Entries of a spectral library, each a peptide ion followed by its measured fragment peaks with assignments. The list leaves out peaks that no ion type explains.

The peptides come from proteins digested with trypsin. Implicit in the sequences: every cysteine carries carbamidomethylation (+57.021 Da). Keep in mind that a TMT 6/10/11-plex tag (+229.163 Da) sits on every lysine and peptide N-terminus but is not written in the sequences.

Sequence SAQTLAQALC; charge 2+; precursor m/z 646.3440
133.042 <11> imm. C(cam)
179.047 <100> y1
292.130 <6> y2
516.296 <20> b3
599.335 <8> b4-H2O
617.343 <31> b4
730.427 <38> b5
801.466 <54> b6
901.532 <6> a7
912.494 <6> b7-NH3
929.521 <21> b7
983.538 <4> b8-NH3
1000.558 <22> b8
ID confidence: near certain

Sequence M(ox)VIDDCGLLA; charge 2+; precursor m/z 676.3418
133.044 <27> imm. C(cam)
203.140 <19> y2
284.196 <3> internal GLL
377.205 <12> b1
444.225 <3> internal CGLL
448.281 <4> a2
476.272 <24> b2
525.355 <4> b3-CH4SO
561.363 <6> a3
589.358 <34> b3
667.835 <10> p-NH3^2+
704.389 <18> b4
819.410 <37> b5
915.447 <9> b6-CH4SO
979.438 <3> b6
1008.470 <4> a7
1036.460 <100> b7
1121.549 <9> a8
1149.543 <26> b8
ID confidence: near certain

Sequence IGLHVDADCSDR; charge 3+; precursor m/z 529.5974
110.070 <100> imm. H
133.041 <9> imm. C(cam)
158.092 <26> y1-NH3
159.076 <14> internal DA-CO
175.118 <61> y1
187.070 <16> internal DA
203.066 <6> internal SD
230.169 <41> intact tag
325.710 <6> b4^2+
343.257 <7> b1
400.273 <24> b2
432.757 <9> b6^2+
485.364 <23> a3
513.357 <94> b3
537.208 <22> y4
622.421 <10> a4
650.416 <18> b4
652.233 <13> y5
723.269 <35> y6
838.297 <58> y7
864.513 <6> b6
937.365 <25> y8
ID confidence: near certain

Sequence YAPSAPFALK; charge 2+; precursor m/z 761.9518
136.078 <17> imm. Y
230.167 <49> intact tag
365.235 <6> a1
376.272 <11> y1
393.231 <43> b1
436.273 <27> a2
464.267 <100> b2
489.358 <5> y2
560.395 <32> y3
565.840 <9> y9^2+
630.349 <6> b4-H2O
648.356 <10> b4
691.395 <12> a5
707.460 <21> y4
719.394 <7> b5
752.955 <11> p-H2O^2+
798.440 <6> b6-H2O
804.512 <63> y5
962.580 <10> y7
1034.551 <6> b8
1059.629 <25> y8
1130.667 <18> y9
ID confidence: near certain

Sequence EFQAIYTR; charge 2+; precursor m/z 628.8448
112.086 <13> imm. R-NH3
120.080 <18> imm. F
136.074 <88> imm. Y
157.106 <4> y1-H2O
157.132 <8> internal AI-CO
158.091 <33> y1-NH3
175.118 <100> y1
185.127 <5> internal AI
200.103 <10> internal QA
230.170 <30> intact tag
259.139 <9> y2-NH3
276.167 <5> y2
331.215 <6> a1
359.212 <12> b1
422.204 <5> y3-NH3
439.230 <4> y3
478.288 <3> a2
506.279 <14> b2
552.311 <2> y4
606.341 <4> a3
619.837 <10> p-H2O^2+
620.330 <9> p-NH3^2+
623.348 <18> y5
634.337 <22> b3
677.377 <8> a4
705.374 <58> b4
751.410 <11> y6
790.463 <8> a5
818.457 <21> b5
898.476 <30> y7
953.529 <2> a6
981.521 <12> b6
ID confidence: near certain